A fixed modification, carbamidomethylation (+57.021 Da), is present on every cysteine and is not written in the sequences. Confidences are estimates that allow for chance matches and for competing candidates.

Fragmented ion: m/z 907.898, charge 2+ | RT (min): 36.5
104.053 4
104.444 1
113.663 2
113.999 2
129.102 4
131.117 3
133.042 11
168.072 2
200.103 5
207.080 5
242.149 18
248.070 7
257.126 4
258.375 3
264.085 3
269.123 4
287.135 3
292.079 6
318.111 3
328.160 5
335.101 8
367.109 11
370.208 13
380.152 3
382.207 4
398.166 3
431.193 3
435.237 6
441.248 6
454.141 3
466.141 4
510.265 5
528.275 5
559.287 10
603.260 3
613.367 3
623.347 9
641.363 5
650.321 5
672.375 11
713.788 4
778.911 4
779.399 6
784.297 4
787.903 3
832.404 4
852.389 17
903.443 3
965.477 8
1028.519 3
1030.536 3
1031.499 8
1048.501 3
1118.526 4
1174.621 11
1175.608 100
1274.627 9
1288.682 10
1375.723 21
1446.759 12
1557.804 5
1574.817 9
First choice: IKDAMICAGASGVSSCMG, firm
Modified residues: only the fixed ones
Calculated mass: 1813.7831 Da
Backbone bonds with an ion: 10 of 17
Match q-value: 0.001
Neutral mass: 1813.781 Da
Stretches of unproven order: I1-M5, G9-A10, G12-V13, M17-G18
Peak identities:
  207.080 y2
  367.109 y3
  454.141 y4
  784.297 y8
  559.287 b5
  672.375 b6
  832.404 b7
  903.443 b8
  1031.499 b10
  1118.526 b11
  1274.627 b13
  104.053 M immonium
  133.042 C(cam) immonium

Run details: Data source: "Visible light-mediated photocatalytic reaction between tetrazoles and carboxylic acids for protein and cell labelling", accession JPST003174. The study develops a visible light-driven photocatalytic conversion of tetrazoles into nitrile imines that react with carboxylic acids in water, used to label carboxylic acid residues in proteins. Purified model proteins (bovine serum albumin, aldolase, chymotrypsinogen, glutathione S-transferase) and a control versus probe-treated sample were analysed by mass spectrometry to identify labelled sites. Proteins were subjected to digestion with trypsin. Ion dissociation was performed by HCD.